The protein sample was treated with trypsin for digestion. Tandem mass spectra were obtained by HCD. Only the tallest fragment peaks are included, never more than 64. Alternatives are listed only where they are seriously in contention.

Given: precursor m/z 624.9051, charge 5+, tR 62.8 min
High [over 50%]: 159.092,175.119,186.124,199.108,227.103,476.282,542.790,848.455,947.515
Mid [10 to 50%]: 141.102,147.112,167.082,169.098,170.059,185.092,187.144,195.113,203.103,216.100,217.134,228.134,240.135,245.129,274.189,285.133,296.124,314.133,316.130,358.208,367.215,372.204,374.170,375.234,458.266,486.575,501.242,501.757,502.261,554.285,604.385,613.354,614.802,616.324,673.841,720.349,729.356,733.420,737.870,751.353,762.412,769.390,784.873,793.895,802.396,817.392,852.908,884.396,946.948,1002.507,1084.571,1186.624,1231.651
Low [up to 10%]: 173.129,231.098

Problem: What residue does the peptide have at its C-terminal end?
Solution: Arginine, R.

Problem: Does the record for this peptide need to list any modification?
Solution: None to report.

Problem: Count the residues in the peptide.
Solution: 26 residues long.

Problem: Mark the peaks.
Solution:
m/z 175.119: y1 +R
m/z 274.189: y2 +V
m/z 375.234: y3 +T
m/z 476.282: y4 +T
m/z 604.385: y5 +K
m/z 733.420: y6 +E
m/z 367.215: y6^2+
m/z 848.455: y7 +D
m/z 947.515: y8 +V
m/z 1084.571: y9 +H
m/z 542.790: y9^2+
m/z 1231.651: y10 +F
m/z 616.324: y10^2+
m/z 673.841: y11^2+ +D
m/z 737.870: y12^2+ +Q
m/z 802.396: y13^2+ +E
m/z 852.908: y14^2+ +T
m/z 946.948: y16^2+ +ST
m/z 186.124: b2 +GK
m/z 372.204: b3 +W
m/z 501.242: b4 +E
m/z 1002.507: b8
m/z 501.757: b8^2+
m/z 614.802: b10^2+ +PE
m/z 358.208: y3-NH3
m/z 458.266: y4-H2O
m/z 729.356: y12-NH3^2+
m/z 169.098: b2-NH3
m/z 185.092: int(TT-H2O)
m/z 199.108: int(EP-CO)
m/z 203.103: int(TT)
m/z 217.134: int(PF-CO)
m/z 227.103: int(EP)
m/z 231.098: int(TE)
m/z 245.129: int(PF)
m/z 285.133: int(FH)
m/z 296.124: int(PES-H2O)
m/z 314.133: int(PES)
m/z 316.130: int(WE)
m/z 374.170: int(PFE)
m/z 159.092: imm(W)

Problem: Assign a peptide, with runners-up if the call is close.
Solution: GKWEKPFEPESTTEQDFHVDEKTTVR, probability 99%

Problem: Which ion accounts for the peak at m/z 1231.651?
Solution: m/z 1231.651 is y10: the last 10 residues (FHVDEKTTVR), charge 1+.